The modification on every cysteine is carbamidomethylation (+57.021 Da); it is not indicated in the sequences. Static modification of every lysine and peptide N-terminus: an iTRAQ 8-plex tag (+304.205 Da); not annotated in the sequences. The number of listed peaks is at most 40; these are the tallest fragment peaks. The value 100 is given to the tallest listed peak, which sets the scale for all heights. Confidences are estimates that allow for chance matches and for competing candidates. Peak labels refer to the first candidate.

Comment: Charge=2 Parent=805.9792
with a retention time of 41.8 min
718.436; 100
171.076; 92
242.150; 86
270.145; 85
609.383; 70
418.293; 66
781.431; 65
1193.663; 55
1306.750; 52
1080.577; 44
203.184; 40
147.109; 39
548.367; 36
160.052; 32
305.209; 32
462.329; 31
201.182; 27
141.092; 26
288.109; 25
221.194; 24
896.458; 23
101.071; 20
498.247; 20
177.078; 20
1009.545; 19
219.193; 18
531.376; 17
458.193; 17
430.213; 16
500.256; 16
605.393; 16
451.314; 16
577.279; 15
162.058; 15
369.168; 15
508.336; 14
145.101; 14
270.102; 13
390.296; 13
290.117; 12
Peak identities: none
Proposed peptide: unassigned
Measured neutral mass: 1609.944 Da

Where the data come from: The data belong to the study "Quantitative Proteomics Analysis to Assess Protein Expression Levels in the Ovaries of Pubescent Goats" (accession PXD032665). Source organism: Capra hircus. Experimental condition: strain: Anhui white goat; material: ovary; itraq mix: prepubertal and pubertal ovaries. Digestion: trypsin. The data come from Q Exactive HF.